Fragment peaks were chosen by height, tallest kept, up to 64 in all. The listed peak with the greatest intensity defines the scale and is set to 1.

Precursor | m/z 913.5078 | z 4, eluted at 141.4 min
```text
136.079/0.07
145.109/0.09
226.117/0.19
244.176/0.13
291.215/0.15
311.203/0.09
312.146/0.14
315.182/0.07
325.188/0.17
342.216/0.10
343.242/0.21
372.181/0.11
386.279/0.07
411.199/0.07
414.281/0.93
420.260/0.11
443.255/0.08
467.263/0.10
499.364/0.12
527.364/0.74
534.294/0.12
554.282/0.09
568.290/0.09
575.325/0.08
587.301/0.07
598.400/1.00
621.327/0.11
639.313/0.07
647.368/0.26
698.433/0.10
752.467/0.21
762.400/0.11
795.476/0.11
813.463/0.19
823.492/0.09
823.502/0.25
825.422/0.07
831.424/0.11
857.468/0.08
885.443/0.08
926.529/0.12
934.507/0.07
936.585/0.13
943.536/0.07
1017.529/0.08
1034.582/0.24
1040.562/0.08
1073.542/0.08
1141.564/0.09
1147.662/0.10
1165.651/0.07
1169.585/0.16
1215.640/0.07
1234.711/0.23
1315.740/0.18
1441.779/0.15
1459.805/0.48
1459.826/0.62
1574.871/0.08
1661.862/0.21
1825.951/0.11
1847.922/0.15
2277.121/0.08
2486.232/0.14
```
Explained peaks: y1 (291.215) | y2 (420.260) | y3 (534.294) | y4 (647.368) | y5 (762.400) | y6 (1034.582) | y7 (1147.662) | y8 (1234.711) | y10 (1459.826) | y11 (1574.871) | y12 (1661.862) | y13 (1847.922) | y15++ (1017.529) | b1 (244.176) | b2 (343.242) | b3 (414.281) | b4 (527.364) | b5 (598.400) | b7 (752.467) | b8 (823.502) | b9 (936.585) | y4-H2O++ (315.182) | y23-NH3++ (1441.779) | a3 (386.279) | a4 (499.364) | int(PQ) (226.117) | cleaved tag (145.109)
Peptide: [iTRAQ4plex]-VVAIAPGAIQTPINQSVWSDPQSLK[iTRAQ4plex]DLNEK[iTRAQ4plex]
Confidence: 99%
Also possible: n/a
PTMs: an iTRAQ 4-plex tag on the N-terminus, an iTRAQ 4-plex tag on K25 and an iTRAQ 4-plex tag on K30
Theoretical neutral mass: 3650.0045 Da
Share of listed intensity explained: 62%
Neutral mass: 3650.002 Da
Residues whose order the peaks leave open: P6-G7, Q10-Q15, S16-V17, P21-Q22

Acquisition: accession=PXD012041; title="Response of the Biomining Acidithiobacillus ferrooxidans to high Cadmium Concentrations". Sampled organism(s): Acidithiobacillus ferrooxidans ATCC 53993. Enzyme: trypsin. Source instrument: TripleTOF 5600.